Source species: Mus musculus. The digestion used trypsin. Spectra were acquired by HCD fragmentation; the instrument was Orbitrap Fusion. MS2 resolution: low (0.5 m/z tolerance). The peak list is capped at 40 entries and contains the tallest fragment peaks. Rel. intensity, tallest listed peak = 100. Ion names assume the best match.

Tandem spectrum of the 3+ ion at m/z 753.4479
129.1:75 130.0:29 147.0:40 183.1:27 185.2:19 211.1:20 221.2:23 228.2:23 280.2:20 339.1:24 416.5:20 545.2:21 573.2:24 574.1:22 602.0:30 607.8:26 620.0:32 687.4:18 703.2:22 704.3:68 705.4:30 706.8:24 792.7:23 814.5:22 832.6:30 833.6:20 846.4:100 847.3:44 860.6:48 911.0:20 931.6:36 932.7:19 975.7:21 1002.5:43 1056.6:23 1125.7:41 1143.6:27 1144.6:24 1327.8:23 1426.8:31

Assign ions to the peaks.
147.0 y1 | 704.3 y6 | 832.6 y7 | 931.6 y8 | 1002.5 y9 | 602.0 y11^2+ | 706.8 y13^2+ | 860.6 y16^2+ | 911.0 y17^2+ | 607.8 y17^3+ | 339.1 b3 | 846.4 b8 | 1143.6 b11 | 1327.8 b13 | 1426.8 b14 | 129.1 y1-18 | 687.4 y6-17 | 814.5 y7-18 | 620.0 b12-18^2+ | 1056.6 b10 or b20^2+ | 705.4 y6 13C | 833.6 y7 13C | 847.3 b8 13C | 932.7 y8 13C | 1144.6 b11 13C

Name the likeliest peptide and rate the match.
[Gln->pyro-Glu]-QNLVTHGLPLSLAVKPYLALK
Assignment confidence: confident, 99%
Other possibilities: none close

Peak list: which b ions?
b3, b8, b11, b13 and b14.